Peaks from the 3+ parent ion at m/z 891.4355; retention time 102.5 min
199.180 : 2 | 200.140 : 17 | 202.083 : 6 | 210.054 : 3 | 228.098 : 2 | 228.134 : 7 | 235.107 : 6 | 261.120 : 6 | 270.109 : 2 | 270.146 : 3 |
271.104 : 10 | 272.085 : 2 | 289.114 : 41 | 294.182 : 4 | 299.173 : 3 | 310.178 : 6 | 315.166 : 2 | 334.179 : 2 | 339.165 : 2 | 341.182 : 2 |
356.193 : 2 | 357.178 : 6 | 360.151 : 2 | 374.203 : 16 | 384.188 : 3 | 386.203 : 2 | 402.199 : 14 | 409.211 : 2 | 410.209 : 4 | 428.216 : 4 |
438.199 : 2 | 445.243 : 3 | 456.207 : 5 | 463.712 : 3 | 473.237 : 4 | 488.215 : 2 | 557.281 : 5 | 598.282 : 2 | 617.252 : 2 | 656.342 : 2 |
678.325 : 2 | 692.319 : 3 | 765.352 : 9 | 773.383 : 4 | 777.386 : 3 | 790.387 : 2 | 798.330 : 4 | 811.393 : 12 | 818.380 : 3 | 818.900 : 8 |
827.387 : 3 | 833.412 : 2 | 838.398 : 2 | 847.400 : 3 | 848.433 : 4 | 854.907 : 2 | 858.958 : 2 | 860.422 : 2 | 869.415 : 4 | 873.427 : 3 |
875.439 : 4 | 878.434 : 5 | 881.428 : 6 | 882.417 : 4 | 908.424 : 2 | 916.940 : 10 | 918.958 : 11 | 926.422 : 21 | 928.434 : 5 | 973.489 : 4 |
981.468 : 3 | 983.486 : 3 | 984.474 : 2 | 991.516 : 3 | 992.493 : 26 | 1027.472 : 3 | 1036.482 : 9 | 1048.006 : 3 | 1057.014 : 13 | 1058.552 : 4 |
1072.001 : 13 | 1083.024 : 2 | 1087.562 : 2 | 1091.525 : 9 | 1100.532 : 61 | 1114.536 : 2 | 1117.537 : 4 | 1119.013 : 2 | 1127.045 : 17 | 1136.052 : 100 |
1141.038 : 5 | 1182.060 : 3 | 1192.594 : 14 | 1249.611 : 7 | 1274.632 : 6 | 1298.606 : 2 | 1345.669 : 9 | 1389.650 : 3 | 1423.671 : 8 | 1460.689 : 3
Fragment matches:
200.140  internal NI-CO
202.083  internal SN
228.134  internal NI
235.107  internal FS
261.120  a(3)
270.146  internal PAT
271.104  b(3)-H2O
272.085  b(3)-NH3
289.114  b(3)
299.173  internal NIA
310.178  y(2)
315.166  internal SNI
374.203  a(4)
384.188  b(4)-H2O
386.203  internal SNIA
402.199  b(4)
445.243  a(5)
456.207  b(5)-NH3
463.712  y(7)²⁺
473.237  b(5)
790.387  y(13)²⁺
811.393  y(6)
818.900  y(14)²⁺
833.412  y(22)³⁺
875.439  y(15)²⁺
918.958  y(16)²⁺
926.422  y(7)
983.486  y(17)-H2O²⁺
992.493  y(17)²⁺
1048.006  y(18)-H2O²⁺
1057.014  y(18)²⁺
1091.525  y(19)-H2O²⁺
1100.532  y(19)²⁺
1117.537  b(21)²⁺
1127.045  y(20)-H2O²⁺
1136.052  y(20)²⁺
1182.060  b(22)²⁺
1192.594  y(21)²⁺
1249.611  b(12)
1423.671  y(12)
Peptide matches: {"SSNIASEFSIGRPATIDDRTDEYK": "99%"}
Elemental formula: C113H178N32O43 | Precursor mass error: +4.5 ppm | Intensity explained: 69% | Bonds covered: 15 of 23 | From protein: Protein F37C4.5 (F37C4.5, O44400) | Location: 337-360 | Organism: Caenorhabditis elegans | Order not shown by the fragments: P13-D17, R19-D21, Y23-K24

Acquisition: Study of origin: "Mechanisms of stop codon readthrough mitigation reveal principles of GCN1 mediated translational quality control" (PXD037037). Species listed for the study: Caenorhabditis elegans and Homo sapiens. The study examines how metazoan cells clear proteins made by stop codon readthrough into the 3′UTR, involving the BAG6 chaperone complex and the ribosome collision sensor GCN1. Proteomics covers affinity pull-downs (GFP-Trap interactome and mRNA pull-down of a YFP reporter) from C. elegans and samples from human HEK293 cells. Cleavage enzyme: trypsin. The instrument was Q Exactive HF, and the fragmentation method was HCD.